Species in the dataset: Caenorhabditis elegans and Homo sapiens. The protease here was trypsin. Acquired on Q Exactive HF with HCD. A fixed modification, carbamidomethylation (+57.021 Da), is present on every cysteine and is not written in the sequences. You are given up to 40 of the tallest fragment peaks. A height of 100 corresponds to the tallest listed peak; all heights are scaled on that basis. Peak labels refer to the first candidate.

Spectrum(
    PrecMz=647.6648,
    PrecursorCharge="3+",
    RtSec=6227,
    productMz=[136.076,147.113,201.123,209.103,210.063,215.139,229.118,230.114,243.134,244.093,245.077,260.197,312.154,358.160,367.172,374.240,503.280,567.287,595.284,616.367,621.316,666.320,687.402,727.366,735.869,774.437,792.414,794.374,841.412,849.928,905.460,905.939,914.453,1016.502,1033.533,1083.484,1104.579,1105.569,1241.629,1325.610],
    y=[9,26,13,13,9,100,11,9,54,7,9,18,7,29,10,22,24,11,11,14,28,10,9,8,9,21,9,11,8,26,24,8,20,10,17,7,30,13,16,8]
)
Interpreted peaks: y1 (147.113), DL-CO internal (201.123), HA internal (209.103), a2 (215.139), DL internal (229.118), TQ internal (230.114), b2 (243.134), EN internal (244.093), ED internal (245.077), y2 (260.197), b3 (358.160), TQH internal (367.172), y3 (374.240), y4 (503.280), y5 (616.367), y11++ (621.316), y6 (687.402), y13-NH3++ (727.366), y13++ (735.869), y7 (774.437), y14++ (792.414), y15++ (849.928), y16-NH3++ (905.939), y16++ (914.453), y9-NH3 (1016.502), y9 (1033.533), y10 (1104.579), y11 (1241.629), b12 (1325.610)
Proposed peptide: IEDLTQHAQMSAIENLK
P(correct): 99%
PTMs: none
Precursor mass error: +2.7 ppm
Intensity explained: 83%
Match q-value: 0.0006
Source protein: Nascent polypeptide-associated complex subunit alpha (icd-2, Q86S66)
Position in protein: 114-130
Residues whose order the peaks leave open: T5-Q6, Q9-M10